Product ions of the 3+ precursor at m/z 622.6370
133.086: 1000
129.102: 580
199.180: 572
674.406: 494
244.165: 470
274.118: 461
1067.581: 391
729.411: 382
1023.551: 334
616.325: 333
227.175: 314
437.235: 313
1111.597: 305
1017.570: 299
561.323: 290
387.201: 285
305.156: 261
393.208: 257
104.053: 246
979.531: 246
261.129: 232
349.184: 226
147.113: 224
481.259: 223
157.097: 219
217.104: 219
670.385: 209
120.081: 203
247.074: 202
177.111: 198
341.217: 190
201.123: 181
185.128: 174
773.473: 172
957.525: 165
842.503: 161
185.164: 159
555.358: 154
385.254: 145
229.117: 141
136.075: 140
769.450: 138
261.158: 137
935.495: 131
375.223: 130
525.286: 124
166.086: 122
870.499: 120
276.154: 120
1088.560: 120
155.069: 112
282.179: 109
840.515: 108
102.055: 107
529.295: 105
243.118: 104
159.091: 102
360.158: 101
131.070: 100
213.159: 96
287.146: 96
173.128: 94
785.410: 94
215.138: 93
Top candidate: SSTC(cam)WNEDLVISVVEK, probability 90%
Mass error: +0.8 ppm | Share of listed intensity explained: 15% | Bond coverage: 6 of 15 | Stretches of unproven order: S1-L9, S12-V13
Assignments: imm E = 102.055; y_1-H2O = 129.102; y_1 = 147.113; imm W = 159.091; y_2 = 276.154; y_3 = 375.223; y_5 = 561.323; y_6 = 674.406; y_7 = 773.473

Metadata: The sample analysed here came from Arabidopsis thaliana. Sample conditions: material: anthers; time: flower stage 12-15; genotype: QQS overexpression (35S:QQS-Flag); extract: anti-FLAG immunoprecipitation. Proteolysis was carried out with trypsin. Setup: LTQ, HCD.